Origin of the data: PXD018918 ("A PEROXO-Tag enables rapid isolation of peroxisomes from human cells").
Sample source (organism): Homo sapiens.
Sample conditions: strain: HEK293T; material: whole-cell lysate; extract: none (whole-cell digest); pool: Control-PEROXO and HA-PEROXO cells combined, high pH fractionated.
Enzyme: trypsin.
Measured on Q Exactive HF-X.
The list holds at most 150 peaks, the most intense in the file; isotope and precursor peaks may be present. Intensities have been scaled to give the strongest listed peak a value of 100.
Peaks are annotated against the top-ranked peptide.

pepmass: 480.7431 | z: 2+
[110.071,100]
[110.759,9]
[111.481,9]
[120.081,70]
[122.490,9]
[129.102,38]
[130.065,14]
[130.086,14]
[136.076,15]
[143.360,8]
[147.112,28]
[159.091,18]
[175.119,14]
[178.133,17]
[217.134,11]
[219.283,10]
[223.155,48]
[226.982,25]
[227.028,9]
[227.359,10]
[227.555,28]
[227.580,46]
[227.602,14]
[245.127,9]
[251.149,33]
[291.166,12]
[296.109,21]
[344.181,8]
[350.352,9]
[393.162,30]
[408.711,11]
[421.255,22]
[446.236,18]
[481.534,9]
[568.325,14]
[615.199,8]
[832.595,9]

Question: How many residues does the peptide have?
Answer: The peptide has 8 residues.

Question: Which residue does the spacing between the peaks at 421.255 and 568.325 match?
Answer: The separation is 147.070, consistent with phenylalanine (F) at residue mass 147.068.

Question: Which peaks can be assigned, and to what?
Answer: 110.071: immonium H, 120.081: immonium F, 129.102: y1-H2O, 130.086: y1-NH3, 147.112: y1, 217.134: FP-CO internal, 223.155: a2, 245.127: FP internal, 251.149: b2, 296.109: y2, 393.162: y3, 421.255: b4, 568.325: b5

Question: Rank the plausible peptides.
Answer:
- HIAVFPC[+45.9877]K, almost certain, 98%

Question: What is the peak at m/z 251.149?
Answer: The m/z 251.149 peak is b2, meaning the first 2 residues (HI), charge 1+.

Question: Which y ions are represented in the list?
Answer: y1, y2 and y3.

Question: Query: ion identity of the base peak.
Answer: For m/z 110.071, the assignment is immonium H: the immonium ion of histidine.

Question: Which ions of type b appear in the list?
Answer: b2, b4 and b5.